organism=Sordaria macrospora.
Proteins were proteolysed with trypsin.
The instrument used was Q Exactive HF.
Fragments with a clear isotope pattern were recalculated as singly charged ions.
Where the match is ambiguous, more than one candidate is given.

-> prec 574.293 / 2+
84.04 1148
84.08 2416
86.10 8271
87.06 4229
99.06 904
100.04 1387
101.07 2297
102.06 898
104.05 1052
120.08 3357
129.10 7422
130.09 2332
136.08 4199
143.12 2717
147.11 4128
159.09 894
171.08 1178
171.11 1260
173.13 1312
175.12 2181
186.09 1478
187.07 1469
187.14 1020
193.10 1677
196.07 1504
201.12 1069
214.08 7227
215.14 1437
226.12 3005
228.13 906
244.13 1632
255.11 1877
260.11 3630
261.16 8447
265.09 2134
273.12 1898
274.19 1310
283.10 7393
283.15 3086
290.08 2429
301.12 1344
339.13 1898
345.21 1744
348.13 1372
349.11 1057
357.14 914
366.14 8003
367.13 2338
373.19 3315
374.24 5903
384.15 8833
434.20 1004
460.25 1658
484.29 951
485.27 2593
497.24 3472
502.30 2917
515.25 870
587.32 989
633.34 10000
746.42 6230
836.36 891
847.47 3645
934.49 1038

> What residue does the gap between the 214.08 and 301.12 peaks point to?
The match is serine (S): gap 87.04, residue mass 87.03.

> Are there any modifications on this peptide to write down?
Yes, it has formylation on the N-terminus.

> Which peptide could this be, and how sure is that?
1. [Formyl]-ANSTIMQLNK (90%)

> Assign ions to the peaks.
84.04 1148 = Q-NH3 immonium
84.08 2416 = K-NH3 immonium
86.10 8271 = L/I immonium
87.06 4229 = N immonium
99.06 904 = none
100.04 1387 = b1
101.07 2297 = Q immonium
102.06 898 = none
104.05 1052 = M immonium
120.08 3357 = none
129.10 7422 = y1-H2O
130.09 2332 = y1-NH3
136.08 4199 = none
143.12 2717 = none
147.11 4128 = y1
159.09 894 = none
171.08 1178 = none
171.11 1260 = none
173.13 1312 = none
175.12 2181 = none
186.09 1478 = a2
187.07 1469 = none
187.14 1020 = int(TI-CO)
193.10 1677 = none
196.07 1504 = b2-H2O
201.12 1069 = none
214.08 7227 = b2
215.14 1437 = int(TI)
226.12 3005 = none
228.13 906 = int(LN)
244.13 1632 = y2-NH3
255.11 1877 = none
260.11 3630 = int(MQ)
261.16 8447 = y2
265.09 2134 = none
273.12 1898 = a3
274.19 1310 = none
283.10 7393 = b3-H2O
283.15 3086 = none
290.08 2429 = none
301.12 1344 = b3
339.13 1898 = none
345.21 1744 = none
348.13 1372 = none
349.11 1057 = none
357.14 914 = none
366.14 8003 = none
367.13 2338 = none
373.19 3315 = int(IMQ)
374.24 5903 = y3
384.15 8833 = b4-H2O
434.20 1004 = none
460.25 1658 = none
484.29 951 = y4-H2O
485.27 2593 = y4-NH3
497.24 3472 = b5-H2O
502.30 2917 = y4
515.25 870 = b5
587.32 989 = none
633.34 10000 = y5
746.42 6230 = y6
836.36 891 = none
847.47 3645 = y7
934.49 1038 = y8